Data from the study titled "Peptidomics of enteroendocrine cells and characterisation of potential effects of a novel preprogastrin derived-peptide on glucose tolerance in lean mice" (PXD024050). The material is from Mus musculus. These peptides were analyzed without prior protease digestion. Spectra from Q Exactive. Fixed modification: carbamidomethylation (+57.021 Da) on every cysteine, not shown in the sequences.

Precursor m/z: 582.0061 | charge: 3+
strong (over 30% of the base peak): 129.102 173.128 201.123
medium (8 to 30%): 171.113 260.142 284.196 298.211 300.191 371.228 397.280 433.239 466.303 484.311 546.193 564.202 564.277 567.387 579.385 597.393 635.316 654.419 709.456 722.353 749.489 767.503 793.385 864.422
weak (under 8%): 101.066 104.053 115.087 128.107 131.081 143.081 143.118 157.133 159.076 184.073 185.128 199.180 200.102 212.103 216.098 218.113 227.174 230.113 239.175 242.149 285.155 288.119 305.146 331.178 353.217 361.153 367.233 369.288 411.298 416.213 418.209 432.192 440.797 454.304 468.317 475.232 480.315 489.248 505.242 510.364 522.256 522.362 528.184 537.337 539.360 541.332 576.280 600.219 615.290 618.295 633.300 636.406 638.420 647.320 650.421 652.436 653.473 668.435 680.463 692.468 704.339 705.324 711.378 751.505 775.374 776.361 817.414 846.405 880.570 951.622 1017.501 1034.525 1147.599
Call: TVVAILLGLAASAMKSQA 0.99
Theoretical neutral mass: 1742.9964 Da; Explained intensity: 72%; Bond coverage: 15 of 17; Taxon: Mus musculus; Neutral mass: 1742.996 Da; Stretches of unproven order: T1-V2, Q17-A18
Fragment matches:
104.053 → immonium M
115.087 → int AA-CO
131.081 → int AS-CO
143.081 → int AA
143.118 → int VA-CO
157.133 → int AI-CO
159.076 → int AS
171.113 → int VA
173.128 → a(2)
185.128 → int AI
199.180 → int IL-CO
200.102 → y(2)-H2O
201.123 → b(2)
212.103 → int AAS-H2O
216.098 → int SQ
218.113 → y(2)
227.174 → int IL
230.113 → int AAS
242.149 → int GLA
260.142 → int MK
284.196 → int VAI
288.119 → y(3)-NH3
298.211 → int AIL
300.191 → b(3)
305.146 → y(3)
331.178 → int AMK
353.217 → b(4)-H2O
361.153 → int ASAM
371.228 → b(4)
397.280 → int VAIL
411.298 → int AILL
416.213 → y(4)-NH3
418.209 → int SAMK
433.239 → y(4)
466.303 → b(5)-H2O
475.232 → int MKSQ
484.311 → b(5)
564.277 → y(5)
579.385 → b(6)-H2O
597.393 → b(6)
618.295 → y(6)-NH3
635.316 → y(6)
692.468 → b(7)-H2O
704.339 → y(7)-H2O
705.324 → y(7)-NH3
722.353 → y(7)
749.489 → b(8)-H2O
767.503 → b(8)
775.374 → y(8)-H2O
776.361 → y(8)-NH3
793.385 → y(8)
846.405 → y(9)-H2O
864.422 → y(9)
951.622 → b(10)
1017.501 → y(11)-NH3
1034.525 → y(11)
1147.599 → y(12)